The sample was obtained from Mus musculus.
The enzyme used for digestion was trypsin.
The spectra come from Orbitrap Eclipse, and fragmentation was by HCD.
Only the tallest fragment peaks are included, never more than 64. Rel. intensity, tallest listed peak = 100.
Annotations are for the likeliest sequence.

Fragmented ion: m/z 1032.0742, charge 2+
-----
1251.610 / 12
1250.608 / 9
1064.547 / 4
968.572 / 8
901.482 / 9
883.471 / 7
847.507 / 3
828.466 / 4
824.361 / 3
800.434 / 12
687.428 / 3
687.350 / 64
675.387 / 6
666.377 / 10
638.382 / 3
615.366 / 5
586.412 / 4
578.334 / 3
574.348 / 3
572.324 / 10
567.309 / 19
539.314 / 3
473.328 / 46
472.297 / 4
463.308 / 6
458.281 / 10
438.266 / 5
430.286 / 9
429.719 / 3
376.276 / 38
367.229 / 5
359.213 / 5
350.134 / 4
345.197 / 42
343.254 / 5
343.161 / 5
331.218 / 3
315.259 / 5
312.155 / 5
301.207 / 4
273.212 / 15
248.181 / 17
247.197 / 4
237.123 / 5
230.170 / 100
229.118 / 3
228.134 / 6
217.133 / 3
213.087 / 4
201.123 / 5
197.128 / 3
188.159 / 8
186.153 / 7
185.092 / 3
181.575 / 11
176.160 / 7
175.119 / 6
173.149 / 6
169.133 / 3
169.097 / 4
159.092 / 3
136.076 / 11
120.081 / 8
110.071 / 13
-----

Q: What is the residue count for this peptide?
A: Number of residues: 14.

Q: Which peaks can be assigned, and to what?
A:
136.076  imm. Y
201.123  int. DI-CO
228.134  int. IN
229.118  int. DI
230.170  whole tag
343.161  int. IND
345.197  b1
350.134  int. YAD
376.276  y1
430.286  a2
458.281  b2
473.328  y2
572.324  b3
586.412  y3
687.350  b4
800.434  b5
883.471  b6-H2O
901.482  b6
1064.547  b7
1250.608  b9
1251.610  b9 13C

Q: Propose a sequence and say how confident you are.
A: (tmt)-DINDITYADLNLPK(tmt)
Confidence: 99%
Competing matches: nothing close